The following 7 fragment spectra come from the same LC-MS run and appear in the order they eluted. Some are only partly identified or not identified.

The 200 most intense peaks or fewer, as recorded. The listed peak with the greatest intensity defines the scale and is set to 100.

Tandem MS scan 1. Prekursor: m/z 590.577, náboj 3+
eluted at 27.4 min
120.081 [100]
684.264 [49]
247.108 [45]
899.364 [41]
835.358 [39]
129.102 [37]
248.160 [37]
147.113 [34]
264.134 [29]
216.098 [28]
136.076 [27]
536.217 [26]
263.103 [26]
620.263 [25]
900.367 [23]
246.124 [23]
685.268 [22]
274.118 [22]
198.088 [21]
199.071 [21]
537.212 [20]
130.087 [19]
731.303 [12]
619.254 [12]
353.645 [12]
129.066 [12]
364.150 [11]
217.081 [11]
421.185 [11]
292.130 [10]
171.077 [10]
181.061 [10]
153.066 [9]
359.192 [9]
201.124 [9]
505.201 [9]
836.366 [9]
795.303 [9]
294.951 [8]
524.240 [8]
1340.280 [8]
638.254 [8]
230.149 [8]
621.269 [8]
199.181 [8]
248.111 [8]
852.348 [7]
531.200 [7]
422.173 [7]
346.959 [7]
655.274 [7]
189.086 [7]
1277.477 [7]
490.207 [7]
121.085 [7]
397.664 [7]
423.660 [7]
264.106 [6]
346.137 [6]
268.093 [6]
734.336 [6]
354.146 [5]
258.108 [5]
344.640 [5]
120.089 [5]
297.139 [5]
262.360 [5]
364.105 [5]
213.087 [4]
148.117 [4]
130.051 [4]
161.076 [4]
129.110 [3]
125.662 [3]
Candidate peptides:
#1 QYFDTSQSQC[Carbamidomethyl]M[Oxidation]ETK isolated at M+1 (0.99)
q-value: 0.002
Fragment assignments: 120.081 [imm. F] | 121.085 [imm. F 13C] | 129.102 [y1-H2O+] | 130.087 [y1-NH3+] | 136.076 [imm. Y] | 147.113 [y1+] | 148.117 [y1+ 13C] | 171.077 [TS-H2O internal] | 189.086 [TS internal] | 198.088 [SQ-H2O internal] | 199.071 [DT-H2O internal] | 216.098 [SQ internal] | 217.081 [DT internal] | 230.149 [y2-H2O+] | 248.160 [y2+] | 263.103 [FD internal] | 264.106 [FD internal 13C] | 264.134 [a2+] | 274.118 [b2-H2O+] | 292.130 [b2+] | 359.192 [y3-H2O+] | 364.150 [FDT internal] | 397.664 [y6-H2O++] | 421.185 [b3-H2O+] | 422.173 [b3-NH3+] | 524.240 [y4+] | 536.217 [b4-H2O+] | 655.274 [b5+] | 684.264 [y5+] | 685.268 [y5+ 13C] | 795.303 [y6-NH3+] | 835.358 [y7-CH4SO+] | 836.366 [y7-CH4SO+ 13C] | 852.348 [b7-H2O+] | 899.364 [y7+] | 900.367 [y7+ 13C]

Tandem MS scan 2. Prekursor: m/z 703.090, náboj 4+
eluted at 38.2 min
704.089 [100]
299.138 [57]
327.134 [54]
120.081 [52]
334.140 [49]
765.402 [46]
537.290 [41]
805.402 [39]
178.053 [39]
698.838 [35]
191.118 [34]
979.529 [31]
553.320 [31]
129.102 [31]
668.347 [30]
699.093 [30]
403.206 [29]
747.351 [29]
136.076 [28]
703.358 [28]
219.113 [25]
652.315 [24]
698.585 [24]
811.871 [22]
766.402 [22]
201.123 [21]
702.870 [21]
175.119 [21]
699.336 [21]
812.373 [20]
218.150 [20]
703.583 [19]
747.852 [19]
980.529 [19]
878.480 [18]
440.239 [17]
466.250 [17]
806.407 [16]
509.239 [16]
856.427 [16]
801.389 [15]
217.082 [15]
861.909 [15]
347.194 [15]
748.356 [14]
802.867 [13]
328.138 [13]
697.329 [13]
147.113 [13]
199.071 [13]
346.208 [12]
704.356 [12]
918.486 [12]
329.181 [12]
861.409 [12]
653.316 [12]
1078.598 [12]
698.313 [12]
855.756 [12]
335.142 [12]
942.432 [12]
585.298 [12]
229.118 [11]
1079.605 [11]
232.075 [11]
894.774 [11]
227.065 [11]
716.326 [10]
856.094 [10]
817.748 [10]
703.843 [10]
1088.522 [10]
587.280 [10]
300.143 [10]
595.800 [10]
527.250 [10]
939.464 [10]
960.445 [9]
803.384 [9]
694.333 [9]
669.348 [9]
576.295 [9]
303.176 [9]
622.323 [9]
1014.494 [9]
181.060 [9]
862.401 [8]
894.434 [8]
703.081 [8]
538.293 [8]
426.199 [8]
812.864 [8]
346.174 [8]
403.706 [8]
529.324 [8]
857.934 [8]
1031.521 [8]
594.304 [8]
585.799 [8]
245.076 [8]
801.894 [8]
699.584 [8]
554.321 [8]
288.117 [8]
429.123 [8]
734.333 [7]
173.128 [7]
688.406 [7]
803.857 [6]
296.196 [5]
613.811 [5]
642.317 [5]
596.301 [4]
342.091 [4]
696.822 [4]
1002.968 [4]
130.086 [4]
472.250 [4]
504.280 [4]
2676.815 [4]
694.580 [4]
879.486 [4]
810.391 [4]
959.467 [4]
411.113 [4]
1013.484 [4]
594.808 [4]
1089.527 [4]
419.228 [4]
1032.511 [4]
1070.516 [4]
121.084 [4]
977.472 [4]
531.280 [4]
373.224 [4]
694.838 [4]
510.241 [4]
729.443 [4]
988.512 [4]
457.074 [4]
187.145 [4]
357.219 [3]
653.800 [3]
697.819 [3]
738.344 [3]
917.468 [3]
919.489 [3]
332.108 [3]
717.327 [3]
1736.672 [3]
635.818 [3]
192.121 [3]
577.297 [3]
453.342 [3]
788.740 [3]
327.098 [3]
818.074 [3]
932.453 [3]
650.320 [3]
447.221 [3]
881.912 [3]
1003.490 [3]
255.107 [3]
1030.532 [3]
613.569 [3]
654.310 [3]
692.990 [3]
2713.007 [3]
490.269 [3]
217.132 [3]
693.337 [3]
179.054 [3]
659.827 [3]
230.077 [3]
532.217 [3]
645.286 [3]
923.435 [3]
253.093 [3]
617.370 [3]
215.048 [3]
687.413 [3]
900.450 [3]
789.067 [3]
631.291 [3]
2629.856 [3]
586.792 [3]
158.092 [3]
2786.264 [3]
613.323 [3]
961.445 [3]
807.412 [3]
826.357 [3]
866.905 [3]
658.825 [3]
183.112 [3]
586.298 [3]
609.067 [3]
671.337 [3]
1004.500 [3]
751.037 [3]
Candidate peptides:
#1 EDDSIRPFKVETSDEE[Methyl]IHDLHQR (0.80)
#2 EDDSIRPFKVETSDE[Methyl]EIHDLHQR (0.10)
Too few site-determining ions to place the modification firmly.
Fragment assignments (top candidate): 120.081 [imm. F] | 121.084 [imm. F 13C] | 158.092 [y1-NH3+] | 175.119 [y1+] | 217.082 [a2+] | 227.065 [b2-H2O+] | 245.076 [b2+] | 303.176 [y2+] | 332.108 [a3+] | 342.091 [b3-H2O+] | 373.224 [PFK internal] | 403.206 [y6++] | 403.706 [y6++ 13C] | 429.123 [b4-H2O+] | 440.239 [y3+] | 472.250 [DSIR internal] | 504.280 [FKVE internal] | 529.324 [RPFK internal] | 531.280 [y8++] | 553.320 [y4+] | 554.321 [y4+ 13C] | 585.298 [b10-H2O++] | 585.799 [b10-H2O++ 13C] | 586.298 [b10-H2O++ 13C2] | 586.792 [y9-H2O++] | 587.280 [y9-NH3++] | 594.304 [b10++] | 594.808 [b10++ 13C] | 595.800 [y9++] | 596.301 [y9++ 13C] | 631.291 [b16+++] | 650.320 [b11-NH3++] | 658.825 [b11++] | 668.347 [y5+] | 669.348 [y5+ 13C] | 696.822 [y11++] | 698.313 [b6-H2O+] | 698.585 [prec-H2O++++] | 698.838 [prec-NH3++++] | 699.093 [prec-NH3++++ 13C] | 716.326 [b6+] | 717.327 [b6+ 13C] | 738.344 [y12-H2O++] | 747.351 [y12++] | 747.852 [y12++ 13C] | 748.356 [y12++ 13C2] | 802.867 [y13-H2O++] | 805.402 [y6+] | 806.407 [y6+ 13C] | 807.412 [y6+ 13C2] | 810.391 [b14++] | 811.871 [y13++] | 812.373 [y13++ 13C] | 855.756 [y21+++] | 856.094 [y21+++ 13C] | 856.427 [y21+++ 13C2] | 861.409 [y14++] | 861.909 [y14++ 13C] | 918.486 [y7+] | 919.489 [y7+ 13C] | 942.432 [b8-H2O+] | 960.445 [b8+] | 961.445 [b8+ 13C] | 1002.968 [b17++] | 1070.516 [b9-H2O+] | 1088.522 [b9+] | 1089.527 [b9+ 13C]

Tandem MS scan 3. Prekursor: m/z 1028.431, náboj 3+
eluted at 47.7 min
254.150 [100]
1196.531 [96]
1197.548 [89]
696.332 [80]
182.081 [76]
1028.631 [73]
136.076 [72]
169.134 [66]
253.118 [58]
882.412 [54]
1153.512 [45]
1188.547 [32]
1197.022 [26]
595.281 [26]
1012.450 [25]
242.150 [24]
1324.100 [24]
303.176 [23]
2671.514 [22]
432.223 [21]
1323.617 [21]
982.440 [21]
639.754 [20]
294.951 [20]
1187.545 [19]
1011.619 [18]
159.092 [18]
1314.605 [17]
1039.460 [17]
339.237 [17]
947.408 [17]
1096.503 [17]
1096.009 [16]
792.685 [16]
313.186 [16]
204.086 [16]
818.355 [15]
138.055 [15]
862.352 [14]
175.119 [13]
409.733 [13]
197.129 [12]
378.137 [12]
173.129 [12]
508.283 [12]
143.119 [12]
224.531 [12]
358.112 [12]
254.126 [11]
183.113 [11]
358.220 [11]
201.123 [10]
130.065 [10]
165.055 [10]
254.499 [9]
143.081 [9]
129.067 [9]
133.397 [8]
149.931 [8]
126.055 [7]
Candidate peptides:
#1 LDWDDRTM[Oxidation]NDLEDSYGQEWTYEQR isolated at M+2 (0.90)
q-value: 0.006
Fragment assignments: 136.076 [imm. Y] | 159.092 [imm. W] | 175.119 [y1+] | 201.123 [a2+] | 303.176 [y2+] | 432.223 [y3+] | 595.281 [y4+] | 639.754 [b10++] | 696.332 [y5+] | 882.412 [y6+] | 1196.531 [y9+]

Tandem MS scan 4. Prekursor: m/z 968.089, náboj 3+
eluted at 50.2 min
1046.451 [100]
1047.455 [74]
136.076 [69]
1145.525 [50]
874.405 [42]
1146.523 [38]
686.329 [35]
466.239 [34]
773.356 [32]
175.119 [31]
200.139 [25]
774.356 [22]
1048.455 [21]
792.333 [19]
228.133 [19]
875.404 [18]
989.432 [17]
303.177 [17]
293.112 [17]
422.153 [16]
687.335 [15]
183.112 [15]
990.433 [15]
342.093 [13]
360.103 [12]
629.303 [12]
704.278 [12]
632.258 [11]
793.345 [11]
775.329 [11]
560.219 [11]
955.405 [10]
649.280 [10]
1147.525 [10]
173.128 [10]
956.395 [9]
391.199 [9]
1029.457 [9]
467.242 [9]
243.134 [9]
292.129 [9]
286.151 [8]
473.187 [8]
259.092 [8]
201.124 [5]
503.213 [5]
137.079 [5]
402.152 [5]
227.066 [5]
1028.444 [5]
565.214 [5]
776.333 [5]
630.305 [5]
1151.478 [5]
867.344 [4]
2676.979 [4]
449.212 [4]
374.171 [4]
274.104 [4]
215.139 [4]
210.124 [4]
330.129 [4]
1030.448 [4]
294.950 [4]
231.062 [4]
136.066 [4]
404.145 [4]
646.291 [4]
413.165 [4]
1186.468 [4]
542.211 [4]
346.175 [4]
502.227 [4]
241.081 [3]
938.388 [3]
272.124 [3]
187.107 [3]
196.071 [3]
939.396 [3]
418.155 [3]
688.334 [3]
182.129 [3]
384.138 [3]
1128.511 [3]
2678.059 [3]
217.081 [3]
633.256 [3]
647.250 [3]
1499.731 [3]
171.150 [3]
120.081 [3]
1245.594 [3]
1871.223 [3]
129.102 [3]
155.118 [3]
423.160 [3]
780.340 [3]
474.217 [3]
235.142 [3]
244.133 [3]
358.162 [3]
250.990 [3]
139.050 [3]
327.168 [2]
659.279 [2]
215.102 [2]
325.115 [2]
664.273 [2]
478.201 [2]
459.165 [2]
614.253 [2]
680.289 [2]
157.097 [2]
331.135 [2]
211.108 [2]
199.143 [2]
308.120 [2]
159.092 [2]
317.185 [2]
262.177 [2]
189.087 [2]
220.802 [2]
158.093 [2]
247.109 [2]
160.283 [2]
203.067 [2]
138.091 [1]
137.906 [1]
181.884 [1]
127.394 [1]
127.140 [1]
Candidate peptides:
#1 QVYEEE[Methyl]YGSSLEDDVVGDTSGYYQR (0.90)
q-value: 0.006
Fragment assignments: 129.102 [VG-CO internal] | 136.076 [imm. Y] | 137.079 [imm. Y 13C] | 157.097 [VG internal] | 158.093 [y1-NH3+] | 171.150 [VV-CO internal] | 173.128 [SL-CO internal] | 175.119 [y1+] | 183.112 [SL-H2O internal] | 187.107 [DV-CO internal] | 189.087 [TS internal] | 199.143 [VV internal] | 200.139 [a2+] | 201.124 [SL internal] | 203.067 [DD-CO internal] | 210.124 [b2-H2O+] | 211.108 [b2-NH3+] | 215.102 [DV internal] | 215.139 [LE-CO internal] | 217.081 [DT internal] | 228.133 [b2+] | 231.062 [DD internal] | 241.081 [EE-H2O internal] | 243.134 [LE internal] | 259.092 [EE internal] | 272.124 [VGD internal] | 274.104 [GDT internal] | 286.151 [y2-NH3+] | 292.129 [YQ internal] | 293.112 [YE internal] | 303.177 [y2+] | 330.129 [DDV internal] | 342.093 [EDD-H2O internal] | 358.162 [LED internal] | 360.103 [EDD internal] | 374.171 [b3-NH3+] | 384.138 [EEE[Methyl]-H2O internal] | 391.199 [b3+] | 402.152 [EEE[Methyl] internal] | 404.145 [YEE-H2O internal] | 422.153 [YEE internal] | 423.160 [YEE internal 13C] | 449.212 [y3-NH3+] | 466.239 [y3+] | 467.242 [y3+ 13C] | 473.187 [LEDD internal] | 502.227 [b4-H2O+] | 503.213 [b4-NH3+] | 565.214 [YEEE[Methyl] internal] | 629.303 [y4+] | 630.305 [y4+ 13C] | 632.258 [b5-NH3+] | 633.256 [b5-NH3+ 13C] | 649.280 [b5+] | 686.329 [y5+] | 687.335 [y5+ 13C] | 688.334 [y5+ 13C2] | 773.356 [y6+] | 774.356 [y6+ 13C] | 792.333 [b6+] | 874.405 [y7+] | 875.404 [y7+ 13C] | 938.388 [b7-NH3+] | 939.396 [b7-NH3+ 13C] | 955.405 [b7+] | 989.432 [y8+] | 990.433 [y8+ 13C] | 1028.444 [y9-H2O+] | 1046.451 [y9+] | 1047.455 [y9+ 13C] | 1048.455 [y9+ 13C2] | 1145.525 [y10+] | 1146.523 [y10+ 13C] | 1147.525 [y10+ 13C2]

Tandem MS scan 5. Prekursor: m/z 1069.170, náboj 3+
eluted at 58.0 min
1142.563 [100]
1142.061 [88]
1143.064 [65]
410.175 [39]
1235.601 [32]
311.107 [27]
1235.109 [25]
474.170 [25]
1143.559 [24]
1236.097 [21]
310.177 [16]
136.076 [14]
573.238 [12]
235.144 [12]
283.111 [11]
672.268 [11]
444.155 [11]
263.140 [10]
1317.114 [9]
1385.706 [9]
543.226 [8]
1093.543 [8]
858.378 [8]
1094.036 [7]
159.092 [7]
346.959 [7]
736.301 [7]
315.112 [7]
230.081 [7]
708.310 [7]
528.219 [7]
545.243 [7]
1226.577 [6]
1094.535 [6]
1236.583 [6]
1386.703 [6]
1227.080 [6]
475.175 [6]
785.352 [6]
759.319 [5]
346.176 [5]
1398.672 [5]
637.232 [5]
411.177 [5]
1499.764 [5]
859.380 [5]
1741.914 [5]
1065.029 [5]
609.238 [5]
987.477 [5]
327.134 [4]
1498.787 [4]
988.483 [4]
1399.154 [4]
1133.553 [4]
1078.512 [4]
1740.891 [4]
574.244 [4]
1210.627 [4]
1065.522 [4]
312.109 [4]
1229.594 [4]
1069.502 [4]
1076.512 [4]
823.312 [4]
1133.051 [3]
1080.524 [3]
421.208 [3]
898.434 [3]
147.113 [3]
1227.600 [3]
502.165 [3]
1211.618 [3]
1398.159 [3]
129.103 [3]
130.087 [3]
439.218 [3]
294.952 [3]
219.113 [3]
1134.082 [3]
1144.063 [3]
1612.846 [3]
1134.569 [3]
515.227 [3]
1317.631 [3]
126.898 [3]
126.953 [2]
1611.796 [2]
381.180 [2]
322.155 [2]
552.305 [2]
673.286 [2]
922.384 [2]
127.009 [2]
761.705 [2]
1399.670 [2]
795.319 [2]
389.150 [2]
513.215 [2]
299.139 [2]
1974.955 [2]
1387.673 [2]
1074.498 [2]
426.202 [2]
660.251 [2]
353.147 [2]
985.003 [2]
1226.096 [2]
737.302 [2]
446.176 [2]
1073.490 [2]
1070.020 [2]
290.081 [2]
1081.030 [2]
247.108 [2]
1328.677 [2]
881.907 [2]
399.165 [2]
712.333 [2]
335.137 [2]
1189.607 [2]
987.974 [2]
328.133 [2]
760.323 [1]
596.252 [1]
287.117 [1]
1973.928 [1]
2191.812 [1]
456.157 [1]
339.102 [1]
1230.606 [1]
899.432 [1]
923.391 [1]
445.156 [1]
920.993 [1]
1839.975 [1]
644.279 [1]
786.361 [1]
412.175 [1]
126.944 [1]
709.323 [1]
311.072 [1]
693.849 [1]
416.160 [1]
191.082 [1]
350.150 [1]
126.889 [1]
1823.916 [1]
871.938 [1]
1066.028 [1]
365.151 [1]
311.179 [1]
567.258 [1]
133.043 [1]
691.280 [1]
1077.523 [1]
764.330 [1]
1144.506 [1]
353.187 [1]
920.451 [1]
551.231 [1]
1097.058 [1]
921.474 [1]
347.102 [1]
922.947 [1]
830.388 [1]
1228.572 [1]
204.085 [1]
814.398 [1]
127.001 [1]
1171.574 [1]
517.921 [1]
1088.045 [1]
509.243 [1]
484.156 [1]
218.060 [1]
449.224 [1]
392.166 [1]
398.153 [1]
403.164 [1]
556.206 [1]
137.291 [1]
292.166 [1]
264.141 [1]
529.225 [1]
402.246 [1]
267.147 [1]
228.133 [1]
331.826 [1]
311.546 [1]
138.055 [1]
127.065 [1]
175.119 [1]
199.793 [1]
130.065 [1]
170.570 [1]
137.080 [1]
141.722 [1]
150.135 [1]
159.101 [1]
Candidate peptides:
#1 VYM[Oxidation]YYWPGC[Carbamidomethyl]EVEILGVRPTYC[Carbamidomethyl]LEYK isolated at M+1 (0.99)
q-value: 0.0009
Fragment assignments: 129.103 [y1-H2O+] | 130.087 [y1-NH3+] | 133.043 [imm. C(cam)] | 136.076 [imm. Y] | 137.080 [imm. Y 13C] | 147.113 [y1+] | 159.092 [imm. W] | 218.060 [GC[Carbamidomethyl] internal] | 235.144 [a2+] | 263.140 [b2+] | 264.141 [b2+ 13C] | 283.111 [YM[Oxidation]-CO internal] | 290.081 [C[Carbamidomethyl]E internal] | 292.166 [y2-H2O+] | 299.139 [YY-CO internal] | 310.177 [y2+] | 311.107 [YM[Oxidation] internal] | 311.179 [y2+ 13C] | 312.109 [YM[Oxidation] internal 13C] | 315.112 [PGC[Carbamidomethyl] internal] | 322.155 [YW-CO internal] | 327.134 [YY internal] | 346.176 [b3-CH4SO+] | 347.102 [GC[Carbamidomethyl]E internal] | 350.150 [YW internal] | 389.150 [C[Carbamidomethyl]EV internal] | 392.166 [b3-H2O+] | 403.164 [C[Carbamidomethyl]LE internal] | 410.175 [b3+] | 411.177 [b3+ 13C] | 421.208 [y3-H2O+] | 439.218 [y3+] | 444.155 [PGC[Carbamidomethyl]E internal] | 445.156 [PGC[Carbamidomethyl]E internal 13C] | 474.170 [YM[Oxidation]Y internal] | 475.175 [YM[Oxidation]Y internal 13C] | 509.243 [b4-CH4SO+] | 513.215 [YYW internal] | 543.226 [PGC[Carbamidomethyl]EV internal] | 545.243 [a4+] | 552.305 [y4+] | 573.238 [b4+] | 574.244 [b4+ 13C] | 637.232 [YM[Oxidation]YY internal] | 660.251 [M[Oxidation]YYW internal] | 672.268 [PGC[Carbamidomethyl]EVE internal] | 708.310 [a5+] | 712.333 [y5+] | 736.301 [b5+] | 737.302 [b5+ 13C] | 764.330 [PTYC[Carbamidomethyl]LE internal] | 858.378 [y6-NH3+] | 859.380 [y6-NH3+ 13C] | 922.384 [b6+] | 923.391 [b6+ 13C] | 985.003 [y16++] | 1065.029 [y17++] | 1065.522 [y17++ 13C] | 1066.028 [y17++ 13C2] | 1073.490 [y8+] | 1074.498 [y8+ 13C] | 1093.543 [y18++] | 1094.036 [y18++ 13C] | 1094.535 [y18++ 13C2] | 1133.051 [y19-H2O++] | 1133.553 [y19-H2O++ 13C] | 1142.061 [y19++] | 1142.563 [y19++ 13C] | 1143.064 [y19++ 13C2] | 1143.559 [y19++ 13C3] | 1226.096 [y20-H2O++] | 1226.577 [y20-NH3++] | 1227.080 [y20-NH3++ 13C] | 1229.594 [y9+] | 1230.606 [y9+ 13C] | 1235.109 [y20++] | 1235.601 [y20++ 13C] | 1236.097 [y20++ 13C2] | 1328.677 [y10+] | 1385.706 [y11+] | 1386.703 [y11+ 13C] | 1398.159 [y22++] | 1398.672 [y22++ 13C] | 1498.787 [y12+] | 1740.891 [y14+] | 1839.975 [y15+]

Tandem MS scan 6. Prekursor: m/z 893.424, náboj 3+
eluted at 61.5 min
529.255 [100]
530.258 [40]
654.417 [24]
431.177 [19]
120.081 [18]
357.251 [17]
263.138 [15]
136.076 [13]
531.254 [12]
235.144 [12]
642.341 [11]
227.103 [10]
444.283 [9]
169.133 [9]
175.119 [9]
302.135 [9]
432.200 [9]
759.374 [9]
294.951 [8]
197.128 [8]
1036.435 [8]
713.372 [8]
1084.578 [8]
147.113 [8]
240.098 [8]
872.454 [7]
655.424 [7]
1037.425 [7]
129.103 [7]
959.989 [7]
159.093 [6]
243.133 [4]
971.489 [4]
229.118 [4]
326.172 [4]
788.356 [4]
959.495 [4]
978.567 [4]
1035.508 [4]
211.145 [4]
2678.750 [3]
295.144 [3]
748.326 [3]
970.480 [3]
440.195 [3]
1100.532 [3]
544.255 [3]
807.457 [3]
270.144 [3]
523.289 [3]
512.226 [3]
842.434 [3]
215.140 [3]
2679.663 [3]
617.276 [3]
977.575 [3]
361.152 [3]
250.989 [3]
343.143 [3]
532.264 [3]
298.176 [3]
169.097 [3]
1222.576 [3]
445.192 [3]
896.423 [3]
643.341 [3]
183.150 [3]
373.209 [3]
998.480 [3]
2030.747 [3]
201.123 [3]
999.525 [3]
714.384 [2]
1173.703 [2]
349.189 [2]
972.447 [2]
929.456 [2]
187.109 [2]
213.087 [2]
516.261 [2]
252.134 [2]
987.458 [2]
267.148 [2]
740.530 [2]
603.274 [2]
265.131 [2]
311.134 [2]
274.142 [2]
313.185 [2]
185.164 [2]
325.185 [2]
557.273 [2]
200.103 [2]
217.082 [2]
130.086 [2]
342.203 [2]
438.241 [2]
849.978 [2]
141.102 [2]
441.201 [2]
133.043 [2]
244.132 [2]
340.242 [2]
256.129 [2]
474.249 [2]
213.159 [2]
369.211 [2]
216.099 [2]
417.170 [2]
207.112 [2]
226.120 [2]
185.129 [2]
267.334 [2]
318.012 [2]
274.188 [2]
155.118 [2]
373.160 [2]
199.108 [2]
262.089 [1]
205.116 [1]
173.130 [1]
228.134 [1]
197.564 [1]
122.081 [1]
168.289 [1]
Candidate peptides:
#1 FFLC[Carbamidomethyl]SM[Oxidation]YAPVC[Carbamidomethyl]TVLEQAIPPC[Carbamidomethyl]R isolated at M+3 (0.45)
#2 FFLC[Carbamidomethyl]SM[Oxidation]YAPVC[Carbamidomethyl]TVLEQALPPC[Carbamidomethyl]R isolated at M+3 (0.45)
The sequence fits with Ile and with Leu.
Fragment assignments (top candidate): 120.081 [imm. F] | 133.043 [imm. C(cam)] | 136.076 [imm. Y] | 175.119 [y1+] | 265.131 [y4++] | 267.148 [a2+] | 295.144 [b2+] | 313.185 [QAI internal] | 342.203 [VLE internal] | 343.143 [LC[Carbamidomethyl]S-H2O internal] | 361.152 [LC[Carbamidomethyl]S internal] | 432.200 [y3+] | 512.226 [y4-NH3+] | 529.255 [y4+] | 530.258 [y4+ 13C] | 557.273 [PVC[Carbamidomethyl]TV internal] | 642.341 [y5+] | 643.341 [y5+ 13C] | 713.372 [y6+] | 970.480 [y8+] | 971.489 [y8+ 13C] | 1036.435 [b8+]

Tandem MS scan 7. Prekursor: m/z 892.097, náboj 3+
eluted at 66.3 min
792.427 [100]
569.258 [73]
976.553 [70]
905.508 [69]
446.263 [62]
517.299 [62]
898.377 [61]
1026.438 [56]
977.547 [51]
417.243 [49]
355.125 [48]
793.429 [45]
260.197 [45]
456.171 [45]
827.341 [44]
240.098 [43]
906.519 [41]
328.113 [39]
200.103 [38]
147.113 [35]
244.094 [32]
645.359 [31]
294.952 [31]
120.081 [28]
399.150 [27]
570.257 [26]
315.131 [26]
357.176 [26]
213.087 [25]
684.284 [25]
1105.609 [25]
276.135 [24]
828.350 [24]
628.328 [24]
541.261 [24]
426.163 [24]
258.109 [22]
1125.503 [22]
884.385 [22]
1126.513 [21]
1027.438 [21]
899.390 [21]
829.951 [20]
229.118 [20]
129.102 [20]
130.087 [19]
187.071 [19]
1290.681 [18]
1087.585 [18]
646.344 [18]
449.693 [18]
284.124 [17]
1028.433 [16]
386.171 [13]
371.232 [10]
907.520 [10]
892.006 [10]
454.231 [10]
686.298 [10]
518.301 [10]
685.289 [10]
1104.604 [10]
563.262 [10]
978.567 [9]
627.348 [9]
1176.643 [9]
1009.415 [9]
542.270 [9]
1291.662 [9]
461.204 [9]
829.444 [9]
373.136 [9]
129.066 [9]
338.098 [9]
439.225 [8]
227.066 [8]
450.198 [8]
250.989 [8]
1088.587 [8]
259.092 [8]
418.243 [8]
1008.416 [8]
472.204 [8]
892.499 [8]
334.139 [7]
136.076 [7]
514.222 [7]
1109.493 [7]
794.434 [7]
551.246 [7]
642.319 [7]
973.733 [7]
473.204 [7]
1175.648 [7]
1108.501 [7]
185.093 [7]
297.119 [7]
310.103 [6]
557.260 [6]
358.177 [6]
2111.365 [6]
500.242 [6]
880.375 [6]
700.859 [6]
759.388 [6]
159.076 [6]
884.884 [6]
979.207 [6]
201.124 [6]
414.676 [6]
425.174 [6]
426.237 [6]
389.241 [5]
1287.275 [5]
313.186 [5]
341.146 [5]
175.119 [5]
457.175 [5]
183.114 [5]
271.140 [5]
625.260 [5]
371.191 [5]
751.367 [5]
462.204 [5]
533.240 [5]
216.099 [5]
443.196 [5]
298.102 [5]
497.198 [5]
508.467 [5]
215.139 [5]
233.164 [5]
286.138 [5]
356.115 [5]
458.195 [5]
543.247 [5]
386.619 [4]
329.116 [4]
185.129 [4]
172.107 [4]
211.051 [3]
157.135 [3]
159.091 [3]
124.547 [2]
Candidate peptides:
#1 DPDTAIDDAQ[Deamidated]VELDAQALFQAGELK (0.55)
#2 DPDTAIDDAQVELDAQALFQAGELK isolated at M+1 (0.35)
Fragment assignments (top candidate): 120.081 [imm. F] | 129.102 [y1-H2O+] | 130.087 [y1-NH3+] | 147.113 [y1+] | 185.093 [a2+] | 213.087 [b2+] | 240.098 [AGE-H2O internal] | 258.109 [AGE internal] | 260.197 [y2+] | 271.140 [AQA internal] | 310.103 [b3-H2O+] | 313.186 [QAL internal] | 315.131 [DAQ internal] | 328.113 [b3+] | 329.116 [b3+ 13C] | 371.191 [AGEL internal] | 371.232 [y3-H2O+] | 386.171 [DAQA internal] | 389.241 [y3+] | 446.263 [y4+] | 517.299 [y5+] | 518.301 [y5+ 13C] | 627.348 [y6-H2O+] | 628.328 [y6-NH3+] | 645.359 [y6+] | 792.427 [y7+] | 793.429 [y7+ 13C] | 794.434 [y7+ 13C2] | 905.508 [y8+] | 906.519 [y8+ 13C] | 907.520 [y8+ 13C2] | 976.553 [y9+] | 1087.585 [y10-NH3+] | 1088.587 [y10-NH3+ 13C] | 1104.604 [y10+] | 1175.648 [y11+] | 1176.643 [y11+ 13C] | 1290.681 [y12+]

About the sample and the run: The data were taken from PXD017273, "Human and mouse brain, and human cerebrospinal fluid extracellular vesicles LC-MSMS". Species listed for the study: Homo sapiens and Mus musculus. The sample: material: cerebrospinal fluid extracellular vesicles; extract: phosphatidylserine affinity capture (MagCapture), in-gel digestion. enzyme=trypsin. Acquisition details: instrument Q Exactive HF, fragmentation HCD.